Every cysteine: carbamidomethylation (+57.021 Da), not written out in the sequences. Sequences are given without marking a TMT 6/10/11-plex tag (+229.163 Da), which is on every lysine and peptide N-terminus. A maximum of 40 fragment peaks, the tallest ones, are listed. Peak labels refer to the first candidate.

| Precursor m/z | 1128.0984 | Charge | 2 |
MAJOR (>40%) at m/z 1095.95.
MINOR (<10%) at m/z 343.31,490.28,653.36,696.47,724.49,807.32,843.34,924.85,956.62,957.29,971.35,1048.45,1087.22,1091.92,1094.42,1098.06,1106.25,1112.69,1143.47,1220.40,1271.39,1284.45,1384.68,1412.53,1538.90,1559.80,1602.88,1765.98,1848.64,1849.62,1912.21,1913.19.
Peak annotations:
* 490.28 = y3
* 653.36 = y4
* 724.49 = y5
* 957.29 = y15++
* 1112.69 = y8
* 1143.47 = b8
* 1284.45 = y10
* 1384.68 = b10
* 1602.88 = b12
Suggested sequence: LPQQFQGDQLM(+15.99)AYGGK (prob. 0.99)
Modifications: oxidation on M11; Molecular formula: C95[13C]8H161N23[15N]2O29S; Matched intensity: 14%; Cleavages seen: 7 of 15; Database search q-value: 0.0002; Protein's organism: Homo sapiens; Precursor neutral mass: 2254.182 Da; Order not shown by the fragments: P2-Q6, G7-D8, Q9-L10, G14-K16

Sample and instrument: The sample is from Homo sapiens. Proteins were digested with trypsin. Fragmentation: CID; instrument: Orbitrap Fusion. Expect fragment mass errors of up to 0.5 m/z.